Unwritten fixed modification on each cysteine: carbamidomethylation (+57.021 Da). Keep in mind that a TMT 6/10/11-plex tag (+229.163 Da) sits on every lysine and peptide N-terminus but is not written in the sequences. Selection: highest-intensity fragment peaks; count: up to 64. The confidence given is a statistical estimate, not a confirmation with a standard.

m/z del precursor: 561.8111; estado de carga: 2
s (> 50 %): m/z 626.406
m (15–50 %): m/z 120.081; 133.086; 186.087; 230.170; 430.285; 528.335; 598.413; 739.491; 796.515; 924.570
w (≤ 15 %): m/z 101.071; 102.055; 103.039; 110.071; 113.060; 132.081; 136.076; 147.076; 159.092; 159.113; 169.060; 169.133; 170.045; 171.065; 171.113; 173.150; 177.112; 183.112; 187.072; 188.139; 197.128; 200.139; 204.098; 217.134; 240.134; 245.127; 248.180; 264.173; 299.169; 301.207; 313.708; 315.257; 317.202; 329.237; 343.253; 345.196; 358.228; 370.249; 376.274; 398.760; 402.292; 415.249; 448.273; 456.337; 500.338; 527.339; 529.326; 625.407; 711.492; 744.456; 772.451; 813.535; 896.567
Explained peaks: 147.076 is y1 +Q | 204.098 is y2 +G | 358.228 is b1 +Q | 415.249 is b2 +G | 528.335 is b3 +I | 772.451 is b5 +PF | 186.087 is y2-H2O | 187.072 is y2-NH3 | 500.338 is a3 | 744.456 is a5 | 101.071 is Imm-Q | 120.081 is Imm-F | 230.170 is whole tag
Possible peptides:
1. QGIPFFGQ 70%

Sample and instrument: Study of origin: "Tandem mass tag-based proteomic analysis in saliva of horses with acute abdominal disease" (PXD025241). Material from Equus caballus was analysed. Sample conditions: material: saliva; mixed conditions: acute abdominal disease and healthy horses with pooled internal standard. Proteins were proteolysed with trypsin. The mass spectrometer was Q Exactive Plus.